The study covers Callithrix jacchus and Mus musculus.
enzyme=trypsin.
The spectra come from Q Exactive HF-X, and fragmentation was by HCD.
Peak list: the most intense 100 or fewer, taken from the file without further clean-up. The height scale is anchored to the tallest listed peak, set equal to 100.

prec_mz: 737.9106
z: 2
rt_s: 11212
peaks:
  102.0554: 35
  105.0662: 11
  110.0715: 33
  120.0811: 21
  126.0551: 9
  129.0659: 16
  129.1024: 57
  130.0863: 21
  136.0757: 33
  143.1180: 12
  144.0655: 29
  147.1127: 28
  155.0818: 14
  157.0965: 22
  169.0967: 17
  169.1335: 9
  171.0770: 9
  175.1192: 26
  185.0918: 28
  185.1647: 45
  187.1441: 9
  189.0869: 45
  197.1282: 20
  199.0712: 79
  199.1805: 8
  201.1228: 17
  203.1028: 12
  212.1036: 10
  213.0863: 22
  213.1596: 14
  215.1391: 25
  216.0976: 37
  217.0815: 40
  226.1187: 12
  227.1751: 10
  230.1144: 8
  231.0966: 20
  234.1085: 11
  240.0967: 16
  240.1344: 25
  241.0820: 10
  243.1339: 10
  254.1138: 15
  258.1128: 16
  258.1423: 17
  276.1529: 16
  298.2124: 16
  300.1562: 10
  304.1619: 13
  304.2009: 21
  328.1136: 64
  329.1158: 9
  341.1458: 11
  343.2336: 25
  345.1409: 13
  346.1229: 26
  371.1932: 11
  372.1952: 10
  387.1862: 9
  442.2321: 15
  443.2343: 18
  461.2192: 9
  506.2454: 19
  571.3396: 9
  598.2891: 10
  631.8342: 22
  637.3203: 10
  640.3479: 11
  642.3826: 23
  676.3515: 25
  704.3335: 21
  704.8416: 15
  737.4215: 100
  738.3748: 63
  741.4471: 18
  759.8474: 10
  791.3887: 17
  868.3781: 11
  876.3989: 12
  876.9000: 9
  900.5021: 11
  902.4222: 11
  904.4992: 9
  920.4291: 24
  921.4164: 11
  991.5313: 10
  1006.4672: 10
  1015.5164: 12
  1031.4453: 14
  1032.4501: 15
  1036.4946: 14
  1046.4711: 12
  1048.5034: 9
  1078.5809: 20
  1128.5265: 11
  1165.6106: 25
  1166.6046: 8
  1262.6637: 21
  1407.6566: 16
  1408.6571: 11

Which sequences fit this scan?
LVPSSSYVAVEPVK - 99%

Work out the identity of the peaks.
102.06: imm. E, 129.10: y1-H2O, 130.09: y1-NH3, 136.08: imm. Y, 147.11: y1, 185.16: a2, 213.16: b2, 343.23: y3, 571.34: y5, 631.83: y12^2+, 642.38: y6, 741.45: y7, 1078.58: y10, 1165.61: y11, 1166.60: y11 13C, 1262.66: y12

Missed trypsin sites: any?
The peptide contains none.

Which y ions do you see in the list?
y1, y3, y5, y6, y7, y10, y11 and y12.

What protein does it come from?
Calcium-transporting ATPase (ATP2B4, U3CQA9, Callithrix jacchus), residues 1133 to 1146.

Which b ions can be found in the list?
b2.